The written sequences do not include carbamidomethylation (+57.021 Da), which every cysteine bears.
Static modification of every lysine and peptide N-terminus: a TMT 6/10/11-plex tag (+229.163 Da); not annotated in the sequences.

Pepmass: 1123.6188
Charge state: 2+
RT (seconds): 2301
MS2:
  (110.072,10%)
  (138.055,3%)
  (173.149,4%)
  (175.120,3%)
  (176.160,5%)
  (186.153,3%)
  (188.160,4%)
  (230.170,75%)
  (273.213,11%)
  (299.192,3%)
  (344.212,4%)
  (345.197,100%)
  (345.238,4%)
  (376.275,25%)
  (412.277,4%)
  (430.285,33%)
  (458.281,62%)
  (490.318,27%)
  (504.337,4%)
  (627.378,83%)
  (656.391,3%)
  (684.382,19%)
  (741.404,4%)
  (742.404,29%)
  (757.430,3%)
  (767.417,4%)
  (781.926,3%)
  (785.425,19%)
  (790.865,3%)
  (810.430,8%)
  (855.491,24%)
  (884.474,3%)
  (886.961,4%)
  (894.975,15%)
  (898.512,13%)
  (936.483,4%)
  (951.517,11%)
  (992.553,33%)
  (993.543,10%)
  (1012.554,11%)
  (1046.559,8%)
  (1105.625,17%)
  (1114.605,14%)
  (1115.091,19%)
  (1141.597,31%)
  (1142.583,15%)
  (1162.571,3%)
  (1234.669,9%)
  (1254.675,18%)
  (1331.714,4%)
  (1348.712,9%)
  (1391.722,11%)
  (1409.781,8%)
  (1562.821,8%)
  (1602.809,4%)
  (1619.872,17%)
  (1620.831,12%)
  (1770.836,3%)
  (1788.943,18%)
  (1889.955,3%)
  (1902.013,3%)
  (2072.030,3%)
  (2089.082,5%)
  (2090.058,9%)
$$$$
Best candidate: DLPETLNELHLDHNK (prob. 0.90)
PTMs: only the fixed ones | Theoretical neutral mass: 2245.2108 Da | Mass error: +5.4 ppm | Intensity explained: 84% | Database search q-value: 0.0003 | Taxon: Homo sapiens | Residues the ladder does not order: P3-E4
Labelled peaks: 376.275 is y1; 490.318 is y2; 627.378 is y3; 742.404 is y4; 855.491 is y5; 992.553 is y6; 1105.625 is y7; 1234.669 is y8; 1348.712 is y9; 1562.821 is y11; 781.926 is y11^2; 1788.943 is y13; 894.975 is y13^2; 1902.013 is y14; 951.517 is y14^2; 345.197 is b1; 458.281 is b2; 684.382 is b4; 785.425 is b5; 898.512 is b6; 1012.554 is b7; 1141.597 is b8; 1254.675 is b9; 1391.722 is b10; 1619.872 is b12; 810.430 is b12^2; 1331.714 is y9-NH3; 767.417 is b5-H2O; 1602.809 is b12-NH3; 430.285 is a2; 757.430 is a5; 1114.605 is p-H2O^2; 1115.091 is p-NH3^2; 110.072 is immonium H; 230.170 is whole tag

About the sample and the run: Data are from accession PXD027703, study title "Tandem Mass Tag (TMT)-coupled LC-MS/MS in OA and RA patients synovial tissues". Sample from Homo sapiens. The proteins had been digested by trypsin. For these measurements the instrument was Q Exactive and fragmentation was done by HCD.